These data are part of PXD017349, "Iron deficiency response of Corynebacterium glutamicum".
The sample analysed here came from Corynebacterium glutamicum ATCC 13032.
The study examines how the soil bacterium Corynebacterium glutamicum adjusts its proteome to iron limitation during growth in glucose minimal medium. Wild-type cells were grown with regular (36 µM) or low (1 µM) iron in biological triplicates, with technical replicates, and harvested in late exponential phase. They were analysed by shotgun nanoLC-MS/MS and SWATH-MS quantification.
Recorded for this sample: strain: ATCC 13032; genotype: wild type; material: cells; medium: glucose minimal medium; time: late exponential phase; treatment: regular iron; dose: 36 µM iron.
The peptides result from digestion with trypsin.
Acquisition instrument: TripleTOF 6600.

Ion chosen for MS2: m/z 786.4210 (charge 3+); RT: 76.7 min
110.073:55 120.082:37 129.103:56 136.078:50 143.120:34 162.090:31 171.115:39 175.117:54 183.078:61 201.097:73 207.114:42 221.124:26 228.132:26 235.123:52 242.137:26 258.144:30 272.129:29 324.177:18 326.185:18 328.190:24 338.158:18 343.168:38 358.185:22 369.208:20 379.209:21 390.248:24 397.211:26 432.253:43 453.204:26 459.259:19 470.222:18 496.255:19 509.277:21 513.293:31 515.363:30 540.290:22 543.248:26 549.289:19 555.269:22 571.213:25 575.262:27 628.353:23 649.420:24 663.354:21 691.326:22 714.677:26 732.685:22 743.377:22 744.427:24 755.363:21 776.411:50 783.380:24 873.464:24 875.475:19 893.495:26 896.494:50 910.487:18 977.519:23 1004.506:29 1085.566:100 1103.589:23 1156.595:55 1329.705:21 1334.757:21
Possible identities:
1. GLQNLGSYVGLVAPDENDLVKR	90%
Modified residues: none | Chemical formula: C103H169N29O34 | Precursor mass error: +1.1 ppm | Matched intensity: 23% | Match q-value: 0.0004 | Observed mass: 2356.241 Da | Residues whose order the peaks leave open: G1-L2, Q3-V12, P14-D15, N17-D18, L19-K21
Assignments: 136.078 -> imm Y; 143.120 -> a_2; 171.115 -> b_2; 175.117 -> y_1; 258.144 -> int(LGS); 509.277 -> b_5-NH3; 515.363 -> y_4; 744.427 -> y_6; 873.464 -> y_7; 1085.566 -> y_9; 1156.595 -> y_10